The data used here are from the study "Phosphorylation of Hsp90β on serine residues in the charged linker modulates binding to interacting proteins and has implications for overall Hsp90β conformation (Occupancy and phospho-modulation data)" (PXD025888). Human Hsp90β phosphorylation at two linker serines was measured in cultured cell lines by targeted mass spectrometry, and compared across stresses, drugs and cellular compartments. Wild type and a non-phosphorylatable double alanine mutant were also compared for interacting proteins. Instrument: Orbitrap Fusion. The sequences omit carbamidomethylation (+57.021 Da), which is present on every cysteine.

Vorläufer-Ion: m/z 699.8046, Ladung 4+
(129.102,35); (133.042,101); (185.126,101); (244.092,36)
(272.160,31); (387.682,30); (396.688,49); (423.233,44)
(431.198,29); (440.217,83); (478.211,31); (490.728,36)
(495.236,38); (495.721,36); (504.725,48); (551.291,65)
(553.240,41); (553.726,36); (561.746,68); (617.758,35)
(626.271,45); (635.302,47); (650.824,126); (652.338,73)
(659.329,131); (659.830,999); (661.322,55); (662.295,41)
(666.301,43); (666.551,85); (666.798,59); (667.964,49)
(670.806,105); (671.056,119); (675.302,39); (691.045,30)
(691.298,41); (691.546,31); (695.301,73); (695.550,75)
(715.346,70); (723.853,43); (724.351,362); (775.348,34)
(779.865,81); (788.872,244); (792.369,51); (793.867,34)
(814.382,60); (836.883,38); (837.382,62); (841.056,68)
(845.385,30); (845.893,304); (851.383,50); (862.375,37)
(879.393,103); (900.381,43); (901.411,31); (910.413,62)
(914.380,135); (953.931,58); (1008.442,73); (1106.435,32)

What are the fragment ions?
y(1) +R[Label:13C(6)15N(4)] = 185.126 | y(3) +TH = 423.233 | y(4) +Q = 551.291 | y(5) +T = 652.338 | y(11)²⁺ = 659.830 | y(12)²⁺ +E = 724.351 | y(13)²⁺ +E = 788.872 | y(14)²⁺ +N = 845.893 | y(15)²⁺ +E = 910.413 | y(16)²⁺ +S = 953.931 | y(22)³⁺ = 879.393 | b(4) = 495.236 | y(11)-H2O²⁺ = 650.824 | y(12)-H2O²⁺ = 715.346 | y(13)-H2O²⁺ = 779.865 | y(14)-H2O²⁺ = 836.883 | y(14)-NH3²⁺ = 837.382 | y(15)-H2O²⁺ = 901.411 | b(4)-NH3 = 478.211 | b(7)-H3PO4 = 792.369 | b(7)-H3PO4²⁺ = 396.688 | b(9)-H3PO4 = 1008.442 | b(9)-H3PO4²⁺ = 504.725 | b(10)-H3PO4²⁺ = 561.746 | b(11)-H3PO4²⁺ = 626.271 | a(1) = 133.042 | p-H2O⁴⁺ = 695.301 | p-NH3⁴⁺ = 695.550 | internal-EN = 244.092

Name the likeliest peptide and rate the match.
CPAR[Label:13C(6)15N(4)]LS[Phospho]DSENEEPSR[Label:13C(6)15N(4)]GQMTQTHR[Label:13C(6)15N(4)]
Confidence: 0.98

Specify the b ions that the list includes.
b4.